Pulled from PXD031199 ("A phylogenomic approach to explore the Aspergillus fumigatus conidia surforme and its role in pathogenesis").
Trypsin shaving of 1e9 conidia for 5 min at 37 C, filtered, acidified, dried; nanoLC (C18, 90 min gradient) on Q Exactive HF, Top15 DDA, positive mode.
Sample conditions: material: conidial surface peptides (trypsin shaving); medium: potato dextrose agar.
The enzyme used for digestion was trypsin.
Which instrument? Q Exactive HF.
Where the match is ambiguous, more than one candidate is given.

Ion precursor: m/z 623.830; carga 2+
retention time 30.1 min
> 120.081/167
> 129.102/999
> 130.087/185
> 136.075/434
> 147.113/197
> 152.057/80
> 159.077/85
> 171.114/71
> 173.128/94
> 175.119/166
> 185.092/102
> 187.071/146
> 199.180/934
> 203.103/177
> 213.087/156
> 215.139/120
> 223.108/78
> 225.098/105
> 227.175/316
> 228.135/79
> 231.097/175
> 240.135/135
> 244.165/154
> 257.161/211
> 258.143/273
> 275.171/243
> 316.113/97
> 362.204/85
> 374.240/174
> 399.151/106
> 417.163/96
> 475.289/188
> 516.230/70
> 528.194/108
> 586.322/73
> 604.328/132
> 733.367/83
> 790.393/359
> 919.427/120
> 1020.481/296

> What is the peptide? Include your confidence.
ILTEGEETVQK (near certain, 99%)

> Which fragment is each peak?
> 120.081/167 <unknown>
> 129.102/999 <y1-H2O>
> 130.087/185 <y1-NH3>
> 136.075/434 <unknown>
> 147.113/197 <y1>
> 152.057/80 <unknown>
> 159.077/85 <int EG-CO>
> 171.114/71 <unknown>
> 173.128/94 <unknown>
> 175.119/166 <unknown>
> 185.092/102 <unknown>
> 187.071/146 <int EG>
> 199.180/934 <a2>
> 203.103/177 <int TE-CO>
> 213.087/156 <int TE-H2O>
> 215.139/120 <int LT>
> 223.108/78 <unknown>
> 225.098/105 <unknown>
> 227.175/316 <b2>
> 228.135/79 <int VQ>
> 231.097/175 <int TE>
> 240.135/135 <unknown>
> 244.165/154 <unknown>
> 257.161/211 <y2-H2O>
> 258.143/273 <y2-NH3>
> 275.171/243 <y2>
> 316.113/97 <int EGE>
> 362.204/85 <unknown>
> 374.240/174 <y3>
> 399.151/106 <unknown>
> 417.163/96 <int TEGE>
> 475.289/188 <y4>
> 516.230/70 <unknown>
> 528.194/108 <unknown>
> 586.322/73 <y5-H2O>
> 604.328/132 <y5>
> 733.367/83 <y6>
> 790.393/359 <y7>
> 919.427/120 <y8>
> 1020.481/296 <y9>